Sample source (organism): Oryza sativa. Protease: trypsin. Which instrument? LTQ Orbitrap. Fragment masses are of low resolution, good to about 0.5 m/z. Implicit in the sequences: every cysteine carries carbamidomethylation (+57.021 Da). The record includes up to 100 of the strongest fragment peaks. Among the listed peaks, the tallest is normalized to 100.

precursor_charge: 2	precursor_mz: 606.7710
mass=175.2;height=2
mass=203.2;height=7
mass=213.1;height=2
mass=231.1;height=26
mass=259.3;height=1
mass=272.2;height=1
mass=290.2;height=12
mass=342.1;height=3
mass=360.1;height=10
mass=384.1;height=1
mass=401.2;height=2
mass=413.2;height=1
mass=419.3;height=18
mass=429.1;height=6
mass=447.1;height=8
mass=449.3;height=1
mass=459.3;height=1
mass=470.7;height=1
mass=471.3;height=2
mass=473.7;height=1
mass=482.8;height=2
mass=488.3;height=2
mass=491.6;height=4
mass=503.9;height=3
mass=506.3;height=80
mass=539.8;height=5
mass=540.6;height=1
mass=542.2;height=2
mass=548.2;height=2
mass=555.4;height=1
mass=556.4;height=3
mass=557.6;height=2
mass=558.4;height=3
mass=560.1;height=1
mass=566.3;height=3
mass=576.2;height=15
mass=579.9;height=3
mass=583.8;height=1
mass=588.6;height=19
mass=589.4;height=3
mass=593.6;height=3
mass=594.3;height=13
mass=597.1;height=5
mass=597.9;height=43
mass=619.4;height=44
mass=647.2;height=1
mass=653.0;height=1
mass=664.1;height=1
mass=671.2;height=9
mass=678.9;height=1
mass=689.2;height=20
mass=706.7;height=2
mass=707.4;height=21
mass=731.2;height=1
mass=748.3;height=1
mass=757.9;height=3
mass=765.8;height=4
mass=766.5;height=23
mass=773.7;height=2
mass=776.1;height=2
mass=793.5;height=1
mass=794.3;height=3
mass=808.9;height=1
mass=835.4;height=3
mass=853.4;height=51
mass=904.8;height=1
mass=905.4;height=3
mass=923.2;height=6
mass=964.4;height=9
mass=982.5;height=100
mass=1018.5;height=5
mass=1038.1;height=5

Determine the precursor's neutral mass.
Multiplying (m/z − 1.00728) by 2 gives a neutral mass of 1211.527 Da.

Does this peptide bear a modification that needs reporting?
The answer is no.

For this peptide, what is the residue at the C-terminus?
That is arginine (R).

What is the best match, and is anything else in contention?
TEESFLSEDR
Assignment confidence: 99%
Alternatives: none found

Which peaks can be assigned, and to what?
203.2 (a2), 231.1 (b2), 290.2 (y2), 342.1 (b3-H2O), 360.1 (b3), 419.3 (y3), 429.1 (b4-H2O), 447.1 (b4), 488.3 (y4-H2O), 506.3 (y4), 556.4 (y9^2), 566.3 (a5), 576.2 (b5-H2O), 594.3 (b5), 597.9 (prec-H2O^2), 619.4 (y5), 689.2 (b6-H2O), 707.4 (b6), 766.5 (y6), 794.3 (b7), 835.4 (y7-H2O), 853.4 (y7), 905.4 (b8-H2O), 964.4 (y8-H2O), 982.5 (y8)

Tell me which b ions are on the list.
b2, b3, b4, b5, b6 and b7.

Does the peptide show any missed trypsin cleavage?
No missed cleavages.

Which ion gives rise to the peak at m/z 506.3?
The ion y4 gives the peak at m/z 506.3; it corresponds to the last 4 residues (SEDR), charge 1+.